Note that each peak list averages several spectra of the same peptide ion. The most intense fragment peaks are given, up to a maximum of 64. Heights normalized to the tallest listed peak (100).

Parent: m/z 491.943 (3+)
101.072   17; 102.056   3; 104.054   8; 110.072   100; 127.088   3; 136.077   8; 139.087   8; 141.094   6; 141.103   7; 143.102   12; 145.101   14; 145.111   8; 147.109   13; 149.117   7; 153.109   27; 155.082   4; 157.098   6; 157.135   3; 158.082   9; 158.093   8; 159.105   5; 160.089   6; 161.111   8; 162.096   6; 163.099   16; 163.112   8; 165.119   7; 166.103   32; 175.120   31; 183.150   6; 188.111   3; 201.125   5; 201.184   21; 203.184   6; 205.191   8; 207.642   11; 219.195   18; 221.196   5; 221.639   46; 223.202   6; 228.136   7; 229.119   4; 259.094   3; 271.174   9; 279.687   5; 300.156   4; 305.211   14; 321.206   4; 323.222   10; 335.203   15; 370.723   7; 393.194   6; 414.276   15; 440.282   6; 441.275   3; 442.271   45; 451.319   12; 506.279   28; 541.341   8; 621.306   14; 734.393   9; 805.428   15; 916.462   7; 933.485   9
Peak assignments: y1 at 175.120, y3 at 393.194, y4 at 506.279, y5 at 621.306, y6 at 734.393, y7 at 805.428, y8 at 933.485, b1 at 442.271, b1^2 at 221.639, b2 at 541.341, b2^2 at 271.174, b3^2 at 335.203, b4^2 at 370.723, y1-NH3 at 158.093, y8-NH3 at 916.462, a1 at 414.276, int. LS at 201.125, int. VQ at 228.136, int. LD at 229.119, int. ALD at 300.156, imm(Q) at 101.072, imm(M) at 104.054, imm(H) at 110.072, intact tag at 305.211
Proposed peptide: [iTRAQ8plex]-HVQALDLSMR
How sure: 0.99
Share of listed intensity explained: 55%; Bond coverage: 8 of 9; Protein: Nicotinate-nucleotide pyrophosphorylase [carboxylating] (nadC, P30011); Protein's organism: Escherichia coli; Residues the ladder does not order: S8-M9

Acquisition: The biological source of the sample is Escherichia coli. Fragmentation method: HCD.